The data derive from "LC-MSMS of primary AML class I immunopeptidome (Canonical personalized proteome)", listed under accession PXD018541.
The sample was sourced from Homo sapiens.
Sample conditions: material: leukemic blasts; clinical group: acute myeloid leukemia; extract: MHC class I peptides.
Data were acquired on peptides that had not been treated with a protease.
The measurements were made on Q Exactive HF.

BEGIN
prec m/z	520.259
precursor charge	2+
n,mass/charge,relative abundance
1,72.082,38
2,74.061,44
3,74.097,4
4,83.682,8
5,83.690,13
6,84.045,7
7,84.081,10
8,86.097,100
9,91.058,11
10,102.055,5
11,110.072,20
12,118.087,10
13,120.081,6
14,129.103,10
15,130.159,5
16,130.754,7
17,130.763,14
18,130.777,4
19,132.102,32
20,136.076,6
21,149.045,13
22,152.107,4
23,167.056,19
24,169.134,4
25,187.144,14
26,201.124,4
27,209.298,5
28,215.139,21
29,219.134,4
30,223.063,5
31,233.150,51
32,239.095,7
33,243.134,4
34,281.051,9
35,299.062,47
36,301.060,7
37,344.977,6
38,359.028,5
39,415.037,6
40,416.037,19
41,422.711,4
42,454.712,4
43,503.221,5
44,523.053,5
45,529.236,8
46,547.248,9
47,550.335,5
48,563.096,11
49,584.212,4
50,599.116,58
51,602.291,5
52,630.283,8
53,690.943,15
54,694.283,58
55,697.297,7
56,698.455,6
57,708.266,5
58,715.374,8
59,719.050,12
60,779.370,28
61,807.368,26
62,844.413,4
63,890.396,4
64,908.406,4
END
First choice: DRSSTM(ox)LTL, 0.99
Molecular formula: C41H74N12O17S
Protein match: Inactive histone-lysine N-methyltransferase 2E (KMT2E, Q8IZD2)
Position in protein: 971-979
Protein's organism: Homo sapiens
Neutral mass: 1038.503 Da
Residues whose order the peaks leave open: D1-T5
Fragment matches: imm. T (74.061); imm. L/I (86.097); y1 (132.102); y2-H2O (215.139); y2 (233.150); b8++ (454.712); b5-H2O (529.236); b5 (547.248); b6-CH4SO (630.283); b6 (694.283); a7 (779.370); b7 (807.368); b8-CH4SO (844.413)